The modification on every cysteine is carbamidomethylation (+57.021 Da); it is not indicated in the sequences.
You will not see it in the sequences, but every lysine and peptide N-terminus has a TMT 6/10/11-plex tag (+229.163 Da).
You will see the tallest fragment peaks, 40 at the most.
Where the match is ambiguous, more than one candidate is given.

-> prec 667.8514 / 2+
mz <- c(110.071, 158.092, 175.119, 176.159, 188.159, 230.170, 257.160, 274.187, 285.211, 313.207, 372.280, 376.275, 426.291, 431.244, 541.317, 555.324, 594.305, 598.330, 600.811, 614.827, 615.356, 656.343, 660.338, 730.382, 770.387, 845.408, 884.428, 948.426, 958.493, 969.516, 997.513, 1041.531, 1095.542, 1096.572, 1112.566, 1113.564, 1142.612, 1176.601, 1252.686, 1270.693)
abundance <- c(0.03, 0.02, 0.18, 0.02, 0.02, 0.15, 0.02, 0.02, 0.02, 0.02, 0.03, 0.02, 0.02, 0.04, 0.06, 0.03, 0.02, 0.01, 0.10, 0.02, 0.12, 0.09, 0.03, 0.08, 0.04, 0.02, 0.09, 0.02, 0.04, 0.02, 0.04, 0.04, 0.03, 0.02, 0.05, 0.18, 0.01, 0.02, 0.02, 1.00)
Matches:
  M[+15.9949]LDDNNLVR | 0.99
Elemental formula: C52[13C]4H96N15[15N]O19S | Theoretical neutral mass: 1333.6863 Da | Precursor error: +1.5 ppm | Matched intensity: 37% | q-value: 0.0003 | Source protein: Cation-transporting P-type ATPase N-terminal domain-containing protein (NEMVEDRAFT_v1g166011, A7S3I0) | Position in protein: 418-426 | Protein's organism: Nematostella vectensis | Precursor neutral mass: 1333.688 Da
Annotation: y(1)-17 at 158.09; y(1) at 175.12; whole tag at 230.17; y(2)-17 at 257.16; y(2) at 274.19; b(2)-64 at 426.29; b(3)-64 at 541.32; y(5)-17 at 598.33; y(5) at 615.36; b(4)-64 at 656.34; y(6) at 730.38; b(5)-64 at 770.39; y(7) at 845.41; b(6)-64 at 884.43; b(6) at 948.43; y(8) at 958.49; b(7)-64 at 997.51

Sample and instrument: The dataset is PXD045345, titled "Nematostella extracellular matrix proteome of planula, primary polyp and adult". The material is from Nematostella vectensis. The sample: material: decellularized mesoglea (extracellular matrix). Digestion was done with trypsin. The experiment used Q Exactive as its mass spectrometer.